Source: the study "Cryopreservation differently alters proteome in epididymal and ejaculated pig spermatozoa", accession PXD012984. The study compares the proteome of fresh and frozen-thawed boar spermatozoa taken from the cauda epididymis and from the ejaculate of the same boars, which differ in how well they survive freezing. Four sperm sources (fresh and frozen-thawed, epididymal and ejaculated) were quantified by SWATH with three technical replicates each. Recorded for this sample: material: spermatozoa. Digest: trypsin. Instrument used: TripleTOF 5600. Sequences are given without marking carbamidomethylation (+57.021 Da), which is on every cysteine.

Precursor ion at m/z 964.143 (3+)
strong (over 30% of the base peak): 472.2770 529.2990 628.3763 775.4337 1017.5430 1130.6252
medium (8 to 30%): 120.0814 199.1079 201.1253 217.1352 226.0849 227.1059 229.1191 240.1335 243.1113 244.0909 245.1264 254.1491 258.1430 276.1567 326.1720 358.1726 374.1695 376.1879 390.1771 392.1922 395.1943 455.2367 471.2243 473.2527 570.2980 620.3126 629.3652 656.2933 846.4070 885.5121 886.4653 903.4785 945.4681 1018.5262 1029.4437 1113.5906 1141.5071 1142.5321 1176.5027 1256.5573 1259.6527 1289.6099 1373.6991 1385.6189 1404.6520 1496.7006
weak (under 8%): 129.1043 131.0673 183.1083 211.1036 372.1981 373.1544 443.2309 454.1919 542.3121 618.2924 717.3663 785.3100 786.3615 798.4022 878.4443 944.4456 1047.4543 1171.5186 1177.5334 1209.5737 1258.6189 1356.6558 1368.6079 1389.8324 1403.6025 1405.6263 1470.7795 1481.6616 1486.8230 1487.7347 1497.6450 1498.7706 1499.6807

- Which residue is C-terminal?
  K, lysine.

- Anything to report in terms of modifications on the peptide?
  No reportable modification.

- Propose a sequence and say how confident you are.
  EVFPFPEVSQDELNEINQFVGPVEK
Probability correct: 99%
Not ruled out: none close

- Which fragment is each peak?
  529.30 -> y_5 | 1017.54 -> y_9 | 628.38 -> y_6 | 775.43 -> y_7 | 1130.63 -> y_10 | 472.28 -> y_4 | 229.12 -> b_2 | 358.17 -> b_3-H2O | 656.29 -> int. PEVSQD | 1373.70 -> y_12 | 326.17 -> int. PEV | 1404.65 -> b_12 | 390.18 -> int. NQF | 570.30 -> int. PFPEV | 1259.65 -> y_11 | 276.16 -> y_2 | 120.08 -> imm(F) | 258.14 -> y_2-H2O | 846.41 -> b_7 | 903.48 -> y_8 | 201.13 -> a_2 | 376.19 -> b_3 | 254.15 -> int. VGP | 1113.59 -> y_10-NH3 | 1142.53 -> b_10-H2O | 945.47 -> b_8 | 471.22 -> int. PFPE | 243.11 -> int. NQ | 886.47 -> y_8-NH3 | 374.17 -> int. FPE | 455.24 -> b_4-H2O | 620.31 -> b_5 | 1209.57 -> y_21^2+ | 129.10 -> y_1-H2O | 1356.66 -> y_12-NH3 | 717.37 -> b_6 | 211.10 -> b_2-H2O | 1499.68 -> b_13-H2O

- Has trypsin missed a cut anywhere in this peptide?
  Count: 0.

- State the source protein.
  Complex I assembly factor ACAD9, mitochondrial (ACAD9, A0A8D1U5F4), residues 52 to 76; number of other genes with the same peptide: 3.

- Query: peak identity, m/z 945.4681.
  The peak at m/z 945.4681 is b_8: the first 8 residues (EVFPFPEV), charge 1+.